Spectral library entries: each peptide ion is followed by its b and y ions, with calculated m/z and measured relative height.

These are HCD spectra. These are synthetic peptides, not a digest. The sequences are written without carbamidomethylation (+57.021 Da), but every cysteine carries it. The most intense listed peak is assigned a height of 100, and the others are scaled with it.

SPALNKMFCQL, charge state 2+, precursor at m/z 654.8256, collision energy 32
256.129 ... 100 b3 / 185.092 ... 60 b2 / 132.102 ... 50 y1 / 260.160 ... 43 y2
940.438 ... 39 y7 / 1124.559 ... 35 y9 / 889.460 ... 30 b8 / 1053.522 ... 29 y8
742.392 ... 26 b7 / 1049.491 ... 24 b9 / 369.213 ... 17 b4 / 567.260 ... 15 y4
420.191 ... 15 y3 / 826.395 ... 14 y6

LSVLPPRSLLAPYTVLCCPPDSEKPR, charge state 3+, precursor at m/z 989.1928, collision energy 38
925.474 ... 100 y8 / 1147.720 ... 67 b11 / 616.341 ... 62 y5 / 1245.535 ... 43 y10
463.241 ... 36 y8²⁺ / 1085.504 ... 32 y9 / 1358.619 ... 30 y11 / 272.172 ... 29 y2
175.119 ... 28 y1 / 828.421 ... 26 y7 / 300.192 ... 26 b3 / 400.267 ... 22 y3
201.123 ... 18 b2 / 1076.683 ... 16 b10 / 414.714 ... 13 y7²⁺

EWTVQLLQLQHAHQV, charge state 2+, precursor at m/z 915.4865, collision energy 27
1073.585 ... 100 y9 / 1186.669 ... 86 y10 / 856.947 ... 84 b14²⁺ / 960.501 ... 67 y8
591.300 ... 66 y5 / 1314.728 ... 51 y11 / 417.177 ... 44 b3 / 757.926 ... 44 y13²⁺
383.204 ... 39 y3 / 246.145 ... 36 y2

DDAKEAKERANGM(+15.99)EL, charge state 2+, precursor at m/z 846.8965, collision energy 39
231.061 ... 100 b2 / 559.236 ... 64 b5 / 630.273 ... 32 b6 / 1134.557 ... 29 y10
302.098 ... 25 b3 / 614.799 ... 19 b11²⁺ / 935.425 ... 19 y8 / 806.383 ... 18 y7
430.193 ... 16 b4 / 1063.520 ... 16 y9 / 1263.600 ... 15 y11 / 444.209 ... 12 b8²⁺
716.828 ... 12 b13²⁺ / 132.102 ... 9 y1

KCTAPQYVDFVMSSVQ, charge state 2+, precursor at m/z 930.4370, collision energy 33
147.076 ... 100 y1 / 246.145 ... 26 y2 / 461.218 ... 20 b4 / 849.392 ... 17 b7
686.329 ... 14 b6 / 532.247 ... 9 b9²⁺ / 390.181 ... 5 b3 / 289.133 ... 4 b2
558.270 ... 4 b5 / 605.782 ... 3 b10²⁺ / 333.177 ... 2 y3

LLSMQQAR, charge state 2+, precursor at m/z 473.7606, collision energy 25
720.346 ... 100 y6 / 227.175 ... 19 b2 / 633.314 ... 16 y5 / 502.273 ... 14 y4
833.430 ... 11 y7 / 445.248 ... 6 b4 / 314.207 ... 5 b3 / 417.219 ... 2 y7²⁺
374.215 ... 2 y3 / 360.677 ... 2 y6²⁺ / 175.119 ... 2 y1 / 317.160 ... 2 y5²⁺

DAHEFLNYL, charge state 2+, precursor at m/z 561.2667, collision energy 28
827.368 ... 100 b7 / 600.241 ... 50 b5 / 713.325 ... 45 b6 / 295.165 ... 34 y2
990.432 ... 29 b8 / 132.102 ... 27 y1 / 453.173 ... 23 b4 / 324.130 ... 8 b3
495.719 ... 6 b8²⁺ / 414.188 ... 5 b7²⁺ / 357.166 ... 3 b6²⁺ / 409.208 ... 2 y3
187.071 ... 1 b2

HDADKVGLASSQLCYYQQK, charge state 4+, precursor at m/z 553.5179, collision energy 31
729.357 ... 100 y5 / 605.297 ... 78 b12²⁺ / 566.293 ... 74 y4 / 889.387 ... 74 y6
541.267 ... 38 b11²⁺ / 253.093 ... 23 b2 / 147.113 ... 22 y1 / 275.171 ... 22 y2
661.839 ... 22 b13²⁺ / 403.230 ... 19 y3 / 454.235 ... 18 b9²⁺ / 497.751 ... 16 b10²⁺
445.197 ... 13 y6²⁺ / 549.259 ... 13 b15³⁺ / 1002.471 ... 13 y7 / 439.157 ... 11 b4
907.463 ... 9 b9 / 418.717 ... 8 b8²⁺ / 365.182 ... 7 y5²⁺ / 741.854 ... 7 b14²⁺
666.321 ... 6 b6 / 836.426 ... 6 b8 / 283.650 ... 5 y4²⁺ / 501.739 ... 3 y7²⁺
994.495 ... 2 b10 / 823.386 ... 1 b15²⁺ / 1209.586 ... 1 b12 / 333.664 ... 1 b6²⁺
441.561 ... 1 b13³⁺ / 284.130 ... 1 b5²⁺

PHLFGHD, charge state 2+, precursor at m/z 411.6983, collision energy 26
363.172 ... 100 y6²⁺ / 235.119 ... 63 b2 / 588.278 ... 52 y5 / 475.194 ... 23 y4
725.337 ... 18 y6 / 328.125 ... 16 y3 / 345.180 ... 14 b6²⁺ / 271.104 ... 13 y2
552.293 ... 8 b5 / 348.203 ... 4 b3 / 134.045 ... 1 y1 / 495.271 ... 1 b4
689.352 ... 1 b6

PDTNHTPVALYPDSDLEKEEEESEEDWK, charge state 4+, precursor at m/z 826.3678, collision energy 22
1047.437 ... 100 y17²⁺ / 698.627 ... 60 y17³⁺ / 523.767 ... 50 b10²⁺ / 605.299 ... 43 b11²⁺
1046.526 ... 22 b10 / 467.225 ... 21 b9²⁺ / 752.982 ... 19 y18³⁺ / 1209.590 ... 15 b11
1128.969 ... 12 y18²⁺ / 933.431 ... 9 b17²⁺ / 933.442 ... 9 b9 / 333.192 ... 9 y2
431.706 ... 8 b8²⁺ / 997.479 ... 8 b18²⁺ / 998.911 ... 6 y16²⁺ / 879.729 ... 5 y22³⁺
666.276 ... 4 y16³⁺ / 666.284 ... 4 b6 / 941.397 ... 4 y15²⁺ / 862.405 ... 4 b8
1185.511 ... 3 y19²⁺ / 333.646 ... 3 b6²⁺ / 1221.029 ... 2 y20²⁺ / 653.825 ... 2 b12²⁺
793.336 ... 1 y6 / 794.364 ... 1 b21³⁺ / 213.087 ... 1 b2 / 1319.090 ... 1 y22²⁺
577.262 ... 1 y4 / 897.881 ... 1 y14²⁺ / 990.760 ... 1 b26³⁺ / 565.237 ... 1 b5
147.113 ... 1 y1 / 448.219 ... 1 y3 / 1051.422 ... 1 y8 / 1309.507 ... 1 y10
922.379 ... 1 y7 / 837.378 ... 1 b22³⁺ / 397.172 ... 1 y6²⁺

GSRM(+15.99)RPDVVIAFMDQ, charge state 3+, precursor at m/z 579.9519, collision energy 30
673.356 ... 100 b12²⁺ / 147.076 ... 67 y1 / 796.390 ... 64 b14²⁺ / 599.822 ... 60 b11²⁺
738.876 ... 51 b13²⁺ / 262.103 ... 47 y2 / 564.303 ... 19 b10²⁺ / 797.397 ... 17 y13²⁺
408.693 ... 11 b7²⁺ / 507.761 ... 8 b9²⁺ / 393.144 ... 5 y3 / 458.227 ... 4 b8²⁺

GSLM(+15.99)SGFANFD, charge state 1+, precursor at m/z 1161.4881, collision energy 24
1028.451 ... 100 b10 / 767.339 ... 74 b8 / 881.382 ... 61 b9 / 696.302 ... 54 b7
757.315 ... 43 y7 / 904.351 ... 22 y8 / 670.283 ... 22 y6 / 613.262 ... 17 y5
1017.435 ... 13 y9 / 405.180 ... 9 b4 / 549.234 ... 9 b6 / 492.212 ... 9 b5
466.193 ... 5 y4 / 395.156 ... 5 y3 / 258.145 ... 2 b3 / 281.113 ... 2 y2

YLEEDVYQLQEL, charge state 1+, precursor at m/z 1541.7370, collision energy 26
749.335 ... 100 b6 / 1153.541 ... 96 b9 / 1040.457 ... 91 b8 / 912.399 ... 53 b7
650.267 ... 51 b5 / 793.409 ... 30 y6 / 630.346 ... 29 y5 / 1281.600 ... 29 b10
1410.642 ... 23 b11 / 406.197 ... 15 b3 / 535.240 ... 15 b4 / 389.203 ... 13 y3
277.155 ... 13 b2 / 502.287 ... 11 y4

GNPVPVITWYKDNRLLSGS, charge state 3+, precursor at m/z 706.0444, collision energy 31
874.970 ... 100 y15²⁺ / 269.124 ... 17 b3 / 172.072 ... 14 b2 / 776.910 ... 13 y13²⁺
973.031 ... 9 y17²⁺ / 746.416 ... 8 y7 / 1152.601 ... 7 y10 / 368.193 ... 6 b4
989.537 ... 6 y9 / 720.367 ... 6 y12²⁺ / 861.442 ... 6 y8 / 1439.728 ... 5 y12
826.444 ... 5 y14²⁺ / 1338.680 ... 5 y11 / 924.504 ... 4 y16²⁺ / 669.844 ... 2 y11²⁺
1552.812 ... 1 y13 / 495.272 ... 1 y9²⁺ / 964.525 ... 1 b9 / 250.103 ... 1 y3
106.050 ... 1 y1 / 576.804 ... 1 y10²⁺ / 632.373 ... 1 y6 / 363.187 ... 1 y4
163.071 ... 1 y2 / 1748.933 ... 1 y15 / 476.271 ... 1 y5